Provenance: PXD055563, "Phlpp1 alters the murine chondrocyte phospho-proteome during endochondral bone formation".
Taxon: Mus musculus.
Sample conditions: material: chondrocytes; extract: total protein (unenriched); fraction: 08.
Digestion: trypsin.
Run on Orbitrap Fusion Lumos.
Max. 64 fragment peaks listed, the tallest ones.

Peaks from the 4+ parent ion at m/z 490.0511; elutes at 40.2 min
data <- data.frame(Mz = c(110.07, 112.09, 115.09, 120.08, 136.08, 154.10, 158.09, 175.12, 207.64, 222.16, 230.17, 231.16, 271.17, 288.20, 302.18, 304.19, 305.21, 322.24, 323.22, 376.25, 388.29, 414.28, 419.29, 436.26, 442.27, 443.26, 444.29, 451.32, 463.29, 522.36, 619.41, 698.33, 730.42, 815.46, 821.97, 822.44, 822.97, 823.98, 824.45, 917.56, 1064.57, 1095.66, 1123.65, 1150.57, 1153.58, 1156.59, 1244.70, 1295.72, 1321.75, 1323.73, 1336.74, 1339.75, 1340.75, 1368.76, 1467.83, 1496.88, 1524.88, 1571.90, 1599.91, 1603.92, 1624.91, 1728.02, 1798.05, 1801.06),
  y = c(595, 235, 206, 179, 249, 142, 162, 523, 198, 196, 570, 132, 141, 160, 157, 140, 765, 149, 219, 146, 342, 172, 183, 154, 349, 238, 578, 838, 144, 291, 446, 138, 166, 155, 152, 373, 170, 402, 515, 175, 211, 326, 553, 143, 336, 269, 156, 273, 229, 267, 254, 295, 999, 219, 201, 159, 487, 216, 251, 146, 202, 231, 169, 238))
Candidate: [TMTpro]-RPPTEVRPTPAK[TMTpro] (good)
Modified residues: a TMTpro tag on the N-terminus and a TMTpro tag on K12
Molecular formula: C75[13C]14H151N21[15N]4O23
Monoisotopic mass: 1956.1766 Da
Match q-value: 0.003
Ion assignments: 112.09 immonium R-NH3, 231.16 b1^2+, 271.17 b2-NH3^2+, 305.21 whole tag, 443.26 b5^2+, 451.32 y1, 522.36 y2, 619.41 y3, 1123.65 b7-NH3, 1321.75 b9-NH3, 1496.88 y11